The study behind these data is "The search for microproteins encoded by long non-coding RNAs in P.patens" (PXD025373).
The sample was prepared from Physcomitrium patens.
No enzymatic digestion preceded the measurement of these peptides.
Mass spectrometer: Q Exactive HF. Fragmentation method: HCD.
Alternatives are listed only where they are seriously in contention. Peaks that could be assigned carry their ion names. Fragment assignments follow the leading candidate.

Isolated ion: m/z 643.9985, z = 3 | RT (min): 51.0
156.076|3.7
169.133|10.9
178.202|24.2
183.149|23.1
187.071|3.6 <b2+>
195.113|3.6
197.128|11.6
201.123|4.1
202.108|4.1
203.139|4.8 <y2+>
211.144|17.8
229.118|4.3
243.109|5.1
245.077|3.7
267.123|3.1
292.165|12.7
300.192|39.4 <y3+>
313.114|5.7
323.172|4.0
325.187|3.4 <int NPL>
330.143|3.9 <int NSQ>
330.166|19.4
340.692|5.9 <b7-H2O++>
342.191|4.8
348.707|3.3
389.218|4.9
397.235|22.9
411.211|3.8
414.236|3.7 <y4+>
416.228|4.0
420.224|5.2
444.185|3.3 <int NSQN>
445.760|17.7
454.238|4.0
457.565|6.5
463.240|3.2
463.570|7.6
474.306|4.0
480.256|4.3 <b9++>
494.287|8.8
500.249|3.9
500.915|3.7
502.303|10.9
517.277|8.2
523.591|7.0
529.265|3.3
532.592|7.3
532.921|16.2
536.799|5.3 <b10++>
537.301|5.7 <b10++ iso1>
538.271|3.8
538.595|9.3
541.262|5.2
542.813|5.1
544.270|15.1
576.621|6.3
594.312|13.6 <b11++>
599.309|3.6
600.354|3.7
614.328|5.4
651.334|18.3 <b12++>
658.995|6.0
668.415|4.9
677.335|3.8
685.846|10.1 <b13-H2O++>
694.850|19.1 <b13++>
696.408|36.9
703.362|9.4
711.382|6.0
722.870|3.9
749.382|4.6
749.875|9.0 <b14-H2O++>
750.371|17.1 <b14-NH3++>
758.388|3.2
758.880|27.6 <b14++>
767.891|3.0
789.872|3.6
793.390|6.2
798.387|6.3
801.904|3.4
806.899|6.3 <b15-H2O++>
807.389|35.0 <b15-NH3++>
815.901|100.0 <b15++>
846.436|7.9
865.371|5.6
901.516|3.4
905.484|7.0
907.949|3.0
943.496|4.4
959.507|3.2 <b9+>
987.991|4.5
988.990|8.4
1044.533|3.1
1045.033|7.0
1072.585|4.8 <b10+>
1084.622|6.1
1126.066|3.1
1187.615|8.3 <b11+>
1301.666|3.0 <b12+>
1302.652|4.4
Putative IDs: {"DAKARVGNFLDNSQNPLA": "high"}
PTMs: none; Calculated mass: 1928.9704 Da; Precursor error: +1.7 ppm; Share of listed intensity explained: 40%; Bond coverage: 9 of 17; Source protein: Uncharacterized protein (LOC112291085, A9RXR2); Protein positions: 166-183; Observed mass: 1928.974 Da